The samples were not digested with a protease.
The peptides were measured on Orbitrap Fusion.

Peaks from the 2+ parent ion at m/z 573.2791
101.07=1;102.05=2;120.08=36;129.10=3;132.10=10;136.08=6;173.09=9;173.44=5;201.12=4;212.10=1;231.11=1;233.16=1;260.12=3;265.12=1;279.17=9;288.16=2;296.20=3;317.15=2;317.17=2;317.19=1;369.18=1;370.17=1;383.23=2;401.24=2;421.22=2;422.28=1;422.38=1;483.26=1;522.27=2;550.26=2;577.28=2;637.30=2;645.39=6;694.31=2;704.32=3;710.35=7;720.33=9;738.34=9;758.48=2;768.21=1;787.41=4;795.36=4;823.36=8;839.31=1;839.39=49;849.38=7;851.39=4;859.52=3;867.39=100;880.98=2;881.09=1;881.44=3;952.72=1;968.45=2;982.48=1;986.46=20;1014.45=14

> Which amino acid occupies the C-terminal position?
Leucine or isoleucine (L/I)

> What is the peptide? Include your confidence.
YTRESTEFL (almost certain)

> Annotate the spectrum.
y1 132.10
y2 279.17
y7 881.44
y8 982.48
b2 265.12
b3 421.22
b4 550.26
b5 637.30
b6 738.34
b7 867.39
b8 1014.45
b6-H2O 720.33
b7-H2O 849.38
a4 522.27
a6 710.35
a7 839.39
a8 986.46
immonium E 102.05
immonium F 120.08
immonium Y 136.08

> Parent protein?
Cullin-1 (CUL1, Q13616), residues 244 to 252.

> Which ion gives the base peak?
At m/z 867.39: b7, corresponding to the first 7 residues (YTRESTE), charge 1+.